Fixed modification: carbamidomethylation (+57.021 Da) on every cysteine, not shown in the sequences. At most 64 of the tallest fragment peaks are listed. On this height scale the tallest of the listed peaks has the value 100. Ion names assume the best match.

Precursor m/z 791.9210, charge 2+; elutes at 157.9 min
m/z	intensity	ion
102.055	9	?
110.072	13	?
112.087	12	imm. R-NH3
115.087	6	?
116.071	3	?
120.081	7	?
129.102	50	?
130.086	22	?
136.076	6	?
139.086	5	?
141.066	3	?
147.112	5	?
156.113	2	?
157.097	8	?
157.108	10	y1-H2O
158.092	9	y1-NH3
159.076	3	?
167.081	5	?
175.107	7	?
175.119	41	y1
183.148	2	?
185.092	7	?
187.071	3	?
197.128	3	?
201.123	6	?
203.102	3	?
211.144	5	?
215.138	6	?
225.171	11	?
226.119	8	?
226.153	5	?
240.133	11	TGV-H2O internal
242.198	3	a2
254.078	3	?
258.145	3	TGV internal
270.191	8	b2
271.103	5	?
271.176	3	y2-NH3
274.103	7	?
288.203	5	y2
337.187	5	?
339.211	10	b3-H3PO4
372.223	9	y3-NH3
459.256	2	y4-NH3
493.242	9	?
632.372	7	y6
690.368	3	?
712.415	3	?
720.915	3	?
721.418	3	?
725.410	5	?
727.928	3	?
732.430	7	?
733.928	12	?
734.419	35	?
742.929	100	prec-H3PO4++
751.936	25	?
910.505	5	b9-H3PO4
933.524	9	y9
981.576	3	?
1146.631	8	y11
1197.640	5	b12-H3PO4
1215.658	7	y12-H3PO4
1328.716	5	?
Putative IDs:
1) RLS[Phospho]NVSLTGVSTIR (probable, 95%)
PTMs: phosphorylation on S3; Chemical formula: C63H116N21O24P; Calculated mass: 1581.8240 Da; Error: +2.2 ppm; Taxon: Homo sapiens; Precursor neutral mass: 1581.827 Da; Stretches of unproven order: R1-L2, N4-V5, S6-T8, G9-T12

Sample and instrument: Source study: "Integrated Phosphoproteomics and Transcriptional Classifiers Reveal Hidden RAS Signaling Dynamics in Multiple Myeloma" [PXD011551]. The material is from Homo sapiens. Recorded for this sample: health: multiple myeloma; strain: MM.1S; extract: phosphopeptide enrichment (Fe3+-IMAC). Digestion enzyme: trypsin. Tandem mass spectra were obtained on Q Exactive Plus by means of HCD fragmentation.